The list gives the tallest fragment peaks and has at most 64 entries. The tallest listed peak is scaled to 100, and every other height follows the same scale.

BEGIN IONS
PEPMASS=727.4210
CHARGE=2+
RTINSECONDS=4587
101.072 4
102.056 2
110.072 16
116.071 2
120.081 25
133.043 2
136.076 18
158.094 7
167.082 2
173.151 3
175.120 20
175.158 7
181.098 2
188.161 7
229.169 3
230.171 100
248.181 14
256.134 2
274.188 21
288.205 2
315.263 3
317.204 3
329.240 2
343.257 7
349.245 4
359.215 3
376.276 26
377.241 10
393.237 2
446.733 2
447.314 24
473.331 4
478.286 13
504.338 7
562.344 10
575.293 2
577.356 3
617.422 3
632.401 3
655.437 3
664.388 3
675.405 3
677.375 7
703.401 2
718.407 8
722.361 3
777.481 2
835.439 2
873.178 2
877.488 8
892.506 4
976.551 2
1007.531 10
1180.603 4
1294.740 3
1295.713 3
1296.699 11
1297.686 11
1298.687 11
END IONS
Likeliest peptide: (+229.16)-FTVLDSQ(+0.98)GK(+229.16)
Confidence in the match: good
Other candidates: (+229.16)-FTVLSDQ(+0.98)GK(+229.16) - speculative
The peaks leave doubt about the order of one residue pair.
Molecular formula: C60[13C]8H110N12[15N]2O20 | Theoretical neutral mass: 1452.8230 Da | Precursor mass error: +3.1 ppm | Intensity explained: 43% | Bonds covered: 5 of 8 | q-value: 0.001 | Protein: UDP-glucose glycoprotein glucosyltransferase 1 (UGGT1, A0ABI7YAP5) | Position in protein: 723-731 | Species: Felis catus | Order taken from the database: L4-S6, Q7-G8
Peak annotations for the first candidate:
- 376.28: y1
- 562.34: y3
- 877.49: y6
- 976.55: y7
- 377.24: b1
- 478.29: b2
- 577.36: b3
- 892.51: b6
- 349.25: a1
- 718.41: p-H2O^2
- 120.08: F immonium
- 230.17: whole tag

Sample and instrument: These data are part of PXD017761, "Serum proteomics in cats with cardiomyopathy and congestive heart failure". The analysed material came from Felis catus. The protease used was trypsin. Measurements were performed with Q Exactive as the instrument.